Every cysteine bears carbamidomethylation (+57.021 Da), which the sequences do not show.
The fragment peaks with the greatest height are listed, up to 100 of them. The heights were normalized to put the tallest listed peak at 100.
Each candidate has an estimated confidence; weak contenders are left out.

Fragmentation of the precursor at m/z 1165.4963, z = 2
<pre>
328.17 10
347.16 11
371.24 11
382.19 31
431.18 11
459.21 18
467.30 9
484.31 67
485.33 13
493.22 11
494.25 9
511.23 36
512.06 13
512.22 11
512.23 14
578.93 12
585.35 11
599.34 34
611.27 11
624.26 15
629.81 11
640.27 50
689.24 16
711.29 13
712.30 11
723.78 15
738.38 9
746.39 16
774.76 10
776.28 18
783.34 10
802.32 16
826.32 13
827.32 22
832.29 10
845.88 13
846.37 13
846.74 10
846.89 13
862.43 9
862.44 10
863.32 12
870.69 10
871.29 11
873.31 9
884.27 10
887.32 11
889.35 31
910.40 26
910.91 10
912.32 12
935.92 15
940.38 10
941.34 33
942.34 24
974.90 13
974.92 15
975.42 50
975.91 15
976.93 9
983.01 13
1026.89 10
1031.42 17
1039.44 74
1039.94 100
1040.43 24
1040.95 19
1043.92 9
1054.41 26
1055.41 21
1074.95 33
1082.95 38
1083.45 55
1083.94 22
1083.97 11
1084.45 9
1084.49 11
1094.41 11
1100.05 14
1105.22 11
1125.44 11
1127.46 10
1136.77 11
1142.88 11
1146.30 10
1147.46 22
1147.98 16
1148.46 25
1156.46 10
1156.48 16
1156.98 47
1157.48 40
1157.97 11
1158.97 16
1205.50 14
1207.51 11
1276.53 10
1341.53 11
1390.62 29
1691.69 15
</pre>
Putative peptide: DRVIDFDENTALDDAEEESF [99%]
Calculated mass: 2328.9870 Da | Precursor error: -3.8 ppm | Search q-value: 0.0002 | Source protein: Reticulocalbin-2 (RCN2, Q14257) | Position in protein: 128-147 | Taxon: Homo sapiens | Observed mass: 2328.978 Da | Residues the ladder does not order: D1-V3, D7-T10
Peak annotations: 371.24 -> b3 | 382.19 -> y3 | 467.30 -> b4-NH3 | 484.31 -> b4 | 485.33 -> b4 M+1 | 493.22 -> y4-H2O | 511.23 -> y4 | 512.06 -> y4 M+1 | 599.34 -> b5 | 640.27 -> y5 | 711.29 -> y6 | 746.39 -> b6 | 826.32 -> y7 | 941.34 -> y8 | 942.34 -> y8 M+1 | 975.42 -> b17++ | 1039.94 -> b18++ | 1054.41 -> y9 | 1055.41 -> y9 M+1 | 1083.45 -> b19++ | 1125.44 -> y10 | 1156.98 -> precursor-H2O++ | 1157.48 -> precursor-NH3++ | 1205.50 -> b10 | 1276.53 -> b11

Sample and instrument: Taxon: Homo sapiens. Experimental condition: material: neural retina; clinical group: healthy (no visual impairment). The digestion used chymotrypsin. Acquisition instrument: timsTOF Pro 2. Fragments were measured at unit resolution, so match them within 0.5 m/z.